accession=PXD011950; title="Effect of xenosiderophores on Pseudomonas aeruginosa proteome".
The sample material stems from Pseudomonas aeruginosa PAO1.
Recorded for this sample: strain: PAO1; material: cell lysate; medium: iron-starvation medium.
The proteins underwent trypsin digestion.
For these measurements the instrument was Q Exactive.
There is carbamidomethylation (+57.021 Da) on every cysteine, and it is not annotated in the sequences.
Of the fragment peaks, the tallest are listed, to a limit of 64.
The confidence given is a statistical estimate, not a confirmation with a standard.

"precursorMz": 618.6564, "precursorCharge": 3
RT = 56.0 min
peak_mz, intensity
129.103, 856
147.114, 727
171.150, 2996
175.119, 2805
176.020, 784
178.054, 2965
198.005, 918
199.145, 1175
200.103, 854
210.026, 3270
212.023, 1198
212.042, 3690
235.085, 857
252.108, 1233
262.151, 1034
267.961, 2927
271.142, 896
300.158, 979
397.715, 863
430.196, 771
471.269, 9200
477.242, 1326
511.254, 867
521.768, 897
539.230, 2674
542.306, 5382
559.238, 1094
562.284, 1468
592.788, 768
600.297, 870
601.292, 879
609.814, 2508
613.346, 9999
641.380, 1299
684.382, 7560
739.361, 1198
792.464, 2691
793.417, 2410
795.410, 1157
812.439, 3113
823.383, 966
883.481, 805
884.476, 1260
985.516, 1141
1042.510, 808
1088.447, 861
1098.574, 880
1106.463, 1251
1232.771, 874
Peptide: VVDNTVQGSAAQAAAPAQR
ID confidence: near certain, 99%
Modifications: none
Chemical formula: C76H128N26O28
Theoretical neutral mass: 1852.9391 Da
Error: +4.4 ppm
Cleavages seen: 9 of 18
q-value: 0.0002
From protein: Cell division protein FtsZ (ftsZ, P47204)
Position in protein: 326-344
Organism: Pseudomonas aeruginosa
Observed mass: 1852.947 Da
Residues the ladder does not order: D3-Q7, G8-A10, P16-Q18
Fragment assignments:
171.150 → a2
175.119 → y1
199.145 → b2
200.103 → internal AQ
271.142 → internal AAQ
430.196 → internal VDNT
471.269 → y4
511.254 → b5-18
542.306 → y5
613.346 → y6
684.382 → y7
739.361 → b7-17
795.410 → b8-18
812.439 → y8
883.481 → y9
1098.574 → y12